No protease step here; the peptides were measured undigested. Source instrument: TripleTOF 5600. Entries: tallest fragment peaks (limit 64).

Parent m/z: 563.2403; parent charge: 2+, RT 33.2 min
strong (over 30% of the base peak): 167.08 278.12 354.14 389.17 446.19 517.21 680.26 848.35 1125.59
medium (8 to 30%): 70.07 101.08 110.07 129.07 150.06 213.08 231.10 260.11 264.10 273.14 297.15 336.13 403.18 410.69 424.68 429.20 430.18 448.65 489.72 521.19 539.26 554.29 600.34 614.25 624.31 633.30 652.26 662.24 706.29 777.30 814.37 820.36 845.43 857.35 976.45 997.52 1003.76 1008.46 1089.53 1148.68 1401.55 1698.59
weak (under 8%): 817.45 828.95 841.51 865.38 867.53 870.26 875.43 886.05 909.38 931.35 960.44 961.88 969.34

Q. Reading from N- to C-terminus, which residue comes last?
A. M, methionine.

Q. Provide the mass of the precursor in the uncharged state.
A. 1124.466 Da, calculated as (m/z − 1.00728) × 2.

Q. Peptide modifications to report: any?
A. Modifications to report: none.

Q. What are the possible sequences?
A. SEHYYPAQM
Probability: 99%
Other candidates: none close

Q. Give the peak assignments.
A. 110.07: H immonium; 260.11: y2-H2O; 278.12: y2; 297.15: int. PAQ; 336.13: b3-H2O; 354.14: b3; 389.17: b6 2+; 424.68: b7 2+; 517.21: b4; 680.26: b5; 820.36: a7; 848.35: b7; 909.38: y7

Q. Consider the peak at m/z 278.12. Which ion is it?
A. The signal at m/z 278.12 corresponds to y2, namely the last 2 residues (QM), charge 1+.